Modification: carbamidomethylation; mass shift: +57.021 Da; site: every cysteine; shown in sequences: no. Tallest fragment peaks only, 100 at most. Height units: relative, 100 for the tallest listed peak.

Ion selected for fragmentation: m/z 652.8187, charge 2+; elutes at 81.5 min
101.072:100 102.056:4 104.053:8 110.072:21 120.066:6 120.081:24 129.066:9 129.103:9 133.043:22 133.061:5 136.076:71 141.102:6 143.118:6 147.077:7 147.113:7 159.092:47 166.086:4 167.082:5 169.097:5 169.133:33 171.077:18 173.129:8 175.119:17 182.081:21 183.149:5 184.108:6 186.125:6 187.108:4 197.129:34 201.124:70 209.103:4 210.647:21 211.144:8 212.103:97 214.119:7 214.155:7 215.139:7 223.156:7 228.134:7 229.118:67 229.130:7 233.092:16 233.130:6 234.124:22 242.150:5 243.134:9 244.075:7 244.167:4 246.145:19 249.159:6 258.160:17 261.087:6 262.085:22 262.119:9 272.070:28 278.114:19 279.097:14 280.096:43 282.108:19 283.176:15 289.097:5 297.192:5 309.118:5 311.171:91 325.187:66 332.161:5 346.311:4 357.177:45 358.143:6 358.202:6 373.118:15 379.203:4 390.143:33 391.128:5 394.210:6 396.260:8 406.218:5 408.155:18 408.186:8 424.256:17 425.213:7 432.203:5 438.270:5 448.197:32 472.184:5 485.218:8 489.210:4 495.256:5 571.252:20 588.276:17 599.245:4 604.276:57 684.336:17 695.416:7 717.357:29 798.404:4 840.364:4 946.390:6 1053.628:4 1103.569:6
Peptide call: YNPNVLPVQCT [99%]
Calculated monoisotopic mass: 1303.6231 Da
Backbone bonds with an ion: 8 of 10
Protein's organism: Homo sapiens
Neutral mass: 1303.623 Da
Fragment annotation: [(120.07, "y(1)+"), (280.10, "y(2)+"), (408.16, "y(3)+"), (604.28, "y(5)+"), (717.36, "y(6)+"), (278.11, "b(2)+"), (489.21, "b(4)+"), (588.28, "b(5)+"), (798.40, "b(7)+"), (102.06, "y(1)-H2O+"), (262.09, "y(2)-H2O+"), (390.14, "y(3)-H2O+"), (391.13, "y(3)-NH3+"), (261.09, "b(2)-NH3+"), (358.14, "b(3)-NH3+"), (472.18, "b(4)-NH3+"), (571.25, "b(5)-NH3+"), (684.34, "b(6)-NH3+"), (311.17, "int PNV"), (325.19, "int PVQ"), (424.26, "int PNVL"), (425.21, "int NPNV"), (438.27, "int LPVQ"), (485.22, "int PVQC"), (101.07, "Imm-Q"), (133.04, "Imm-C(cam)"), (136.08, "Imm-Y")]

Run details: The biological material was derived from Homo sapiens. Label-free quantitative proteomics of microvessels isolated from human brain samples to measure drug-metabolizing enzymes, transporters and other proteins for use in physiologically based pharmacokinetic models. The samples are individual donor brains. Recorded for this sample: material: brain microvessels; extract: tryptic peptides (FASP). Proteins were proteolysed with trypsin. Recorded with HCD fragmentation (instrument: Q Exactive HF).